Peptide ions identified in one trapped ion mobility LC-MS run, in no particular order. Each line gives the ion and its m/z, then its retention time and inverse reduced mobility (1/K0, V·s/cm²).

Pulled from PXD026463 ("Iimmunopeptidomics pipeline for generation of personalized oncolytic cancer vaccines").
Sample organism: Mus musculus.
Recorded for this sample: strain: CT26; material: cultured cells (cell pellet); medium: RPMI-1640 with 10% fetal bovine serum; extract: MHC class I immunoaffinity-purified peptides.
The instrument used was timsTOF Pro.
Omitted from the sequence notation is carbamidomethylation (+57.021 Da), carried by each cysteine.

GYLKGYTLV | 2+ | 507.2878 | 20.0 min | 0.883
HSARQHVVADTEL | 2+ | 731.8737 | 10.2 min | 1.045
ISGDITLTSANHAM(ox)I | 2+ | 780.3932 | 19.5 min | 1.040
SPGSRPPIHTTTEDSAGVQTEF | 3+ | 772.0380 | 15.9 min | 0.910
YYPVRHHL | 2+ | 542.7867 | 10.9 min | 0.908
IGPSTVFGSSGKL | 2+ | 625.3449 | 20.3 min | 0.958
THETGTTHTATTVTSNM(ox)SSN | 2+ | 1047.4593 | 3.6 min | 1.211
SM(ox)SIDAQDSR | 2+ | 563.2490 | 8.4 min | 0.893
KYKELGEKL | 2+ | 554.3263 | 9.8 min | 0.910
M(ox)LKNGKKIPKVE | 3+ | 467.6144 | 3.5 min | 0.810
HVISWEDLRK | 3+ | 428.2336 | 15.2 min | 0.765
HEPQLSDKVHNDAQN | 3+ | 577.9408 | 9.4 min | 0.883
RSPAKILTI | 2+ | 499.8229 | 14.4 min | 0.863
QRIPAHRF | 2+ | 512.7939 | 9.7 min | 0.851
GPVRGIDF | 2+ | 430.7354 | 20.6 min | 0.796
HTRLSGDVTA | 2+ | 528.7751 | 8.7 min | 0.863
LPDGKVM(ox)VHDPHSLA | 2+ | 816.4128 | 13.4 min | 1.113
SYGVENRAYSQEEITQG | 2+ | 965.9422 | 15.5 min | 1.138
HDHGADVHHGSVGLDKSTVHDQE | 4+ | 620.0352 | 9.4 min | 0.906
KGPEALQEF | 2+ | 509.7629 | 16.6 min | 0.847
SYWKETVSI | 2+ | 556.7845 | 19.7 min | 0.923
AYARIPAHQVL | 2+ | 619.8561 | 14.3 min | 1.000
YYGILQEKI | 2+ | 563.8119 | 21.0 min | 0.928